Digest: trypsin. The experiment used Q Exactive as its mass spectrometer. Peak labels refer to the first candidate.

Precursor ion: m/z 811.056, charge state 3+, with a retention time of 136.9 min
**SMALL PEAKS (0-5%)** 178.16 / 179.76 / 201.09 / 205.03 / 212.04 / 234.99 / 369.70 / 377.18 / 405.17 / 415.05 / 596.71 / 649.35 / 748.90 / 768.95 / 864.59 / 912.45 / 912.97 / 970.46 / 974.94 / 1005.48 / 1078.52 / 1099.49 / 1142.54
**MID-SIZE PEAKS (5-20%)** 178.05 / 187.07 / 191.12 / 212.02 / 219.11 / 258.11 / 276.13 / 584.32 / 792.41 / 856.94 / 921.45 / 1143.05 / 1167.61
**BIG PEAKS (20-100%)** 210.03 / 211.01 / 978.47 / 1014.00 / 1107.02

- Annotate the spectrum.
  649.35 -> y5 | 1167.61 -> y9 | 584.32 -> y9²⁺ | 748.90 -> y12²⁺ +TLD | 792.41 -> y13²⁺ +S | 856.94 -> y14²⁺ +E | 921.45 -> y15²⁺ +E | 978.47 -> y16²⁺ +N | 1014.00 -> y17²⁺ +A | 1078.52 -> y18²⁺ +E | 1107.02 -> y19²⁺ +G | 1142.54 -> y20²⁺ +A | 219.11 -> b2 +FA | 276.13 -> b3 +G | 405.17 -> b4 +E | 912.45 -> y15-H2O²⁺ | 1005.48 -> y17-NH3²⁺ | 191.12 -> a2 | 377.18 -> a4 | 187.07 -> int GE | 201.09 -> int EA | 258.11 -> int AGE | 1143.05 -> y20²⁺ 13C

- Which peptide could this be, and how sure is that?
  FAGEANEESTLDYLLENFGRR (almost certain)

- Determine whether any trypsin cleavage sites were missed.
  Number missed: 1, directly after R20.

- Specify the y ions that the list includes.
  y5, y9, y12, y13, y14, y15, y16, y17, y18, y19 and y20.

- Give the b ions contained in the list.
  b2, b3 and b4.